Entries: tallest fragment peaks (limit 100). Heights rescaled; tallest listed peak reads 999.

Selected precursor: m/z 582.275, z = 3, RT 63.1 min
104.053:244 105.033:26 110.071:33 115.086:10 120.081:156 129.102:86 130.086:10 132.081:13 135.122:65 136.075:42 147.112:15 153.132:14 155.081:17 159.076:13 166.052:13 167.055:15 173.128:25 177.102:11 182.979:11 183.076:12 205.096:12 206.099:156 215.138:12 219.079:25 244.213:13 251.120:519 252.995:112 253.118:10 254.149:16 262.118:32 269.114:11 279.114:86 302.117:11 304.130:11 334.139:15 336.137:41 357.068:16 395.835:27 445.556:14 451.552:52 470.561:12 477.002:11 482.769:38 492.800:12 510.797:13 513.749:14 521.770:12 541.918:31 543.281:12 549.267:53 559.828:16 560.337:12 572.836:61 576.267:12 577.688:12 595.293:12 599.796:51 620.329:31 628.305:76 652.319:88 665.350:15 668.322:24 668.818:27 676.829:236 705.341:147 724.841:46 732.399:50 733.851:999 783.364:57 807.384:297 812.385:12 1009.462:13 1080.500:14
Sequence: MFGGPGTASRPSSSRSY - 0.99
Protein: Vimentin (VIM, P08670)
Peak labels: immonium M 104.053, immonium F 120.081, immonium Y 136.075, internal GP 155.081, internal GT 159.076, internal FG-CO 177.102, internal FG 205.096, a2 251.120, internal FGG 262.118, y2 269.114, b2 279.114, b3 336.137, y14(3+) 470.561, y9(2+) 513.749, y10(2+) 549.267, precursor-H2O(3+) 576.267, y11(2+) 599.796, y12(2+) 628.305, y13-NH3(2+) 668.322, y13-NH3(2+)+i 668.818, y13(2+) 676.829, y14(2+) 705.341, y15-H2O(2+) 724.841, y15(2+) 733.851, y7 783.364, y16(2+) 807.384, y9-NH3 1009.462, y10-NH3 1080.500

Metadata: Taxon: Homo sapiens. Spectra were acquired by HCD fragmentation.